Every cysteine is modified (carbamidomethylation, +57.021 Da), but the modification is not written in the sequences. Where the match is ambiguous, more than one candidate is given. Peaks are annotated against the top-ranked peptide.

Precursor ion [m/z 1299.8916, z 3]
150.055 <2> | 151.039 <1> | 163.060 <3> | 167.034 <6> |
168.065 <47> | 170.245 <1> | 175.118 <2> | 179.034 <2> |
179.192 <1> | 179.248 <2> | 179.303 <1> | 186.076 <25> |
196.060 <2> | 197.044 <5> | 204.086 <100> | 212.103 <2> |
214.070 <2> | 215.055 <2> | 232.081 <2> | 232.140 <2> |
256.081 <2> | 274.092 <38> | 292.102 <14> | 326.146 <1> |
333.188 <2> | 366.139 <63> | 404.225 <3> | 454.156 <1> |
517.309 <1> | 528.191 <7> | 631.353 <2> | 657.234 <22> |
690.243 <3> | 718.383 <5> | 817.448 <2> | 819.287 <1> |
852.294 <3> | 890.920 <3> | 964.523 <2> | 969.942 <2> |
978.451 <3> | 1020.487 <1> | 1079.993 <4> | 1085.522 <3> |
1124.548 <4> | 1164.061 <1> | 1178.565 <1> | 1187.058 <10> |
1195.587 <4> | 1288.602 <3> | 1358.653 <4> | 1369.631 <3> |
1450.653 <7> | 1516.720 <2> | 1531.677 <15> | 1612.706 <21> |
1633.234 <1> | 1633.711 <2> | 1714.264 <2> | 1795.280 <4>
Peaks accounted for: [(175.118, "y1 +R"), (232.140, "y2 +G"), (333.188, "y3 +T"), (404.225, "y4 +A"), (517.309, "y5 +L"), (631.353, "y6 +N"), (718.383, "y7 +S"), (817.448, "y8 +V"), (964.523, "y9 +F"), (1124.548, "y10 +C"), (1195.587, "y11 +A"), (1358.653, "y12 +Y"), (1516.720, "y14 +GT"), (978.451, "y18++"), (1178.565, "y11-NH3"), (969.942, "y18-NH3++"), (168.065, "ox HexNAc-2H2O"), (186.076, "ox HexNAc-H2O"), (204.086, "ox HexNAc"), (366.139, "ox HexHexNAc"), (528.191, "ox Hex2HexNAc"), (1085.522, "Y0++"), (1187.058, "Y1++"), (1288.602, "Y2++"), (1369.631, "Y3++"), (1450.653, "Y4++"), (1531.677, "Y5++"), (212.103, "int(PN)"), (326.146, "int(PNN)")]
Suggested sequence: ITPNNNGTYACFVSNLATGR, glycosylated (about 1728 Da of glycan, composition uncertain)
P(correct): 90%

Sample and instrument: Protease used: trypsin. Fragment ions were generated by HCD.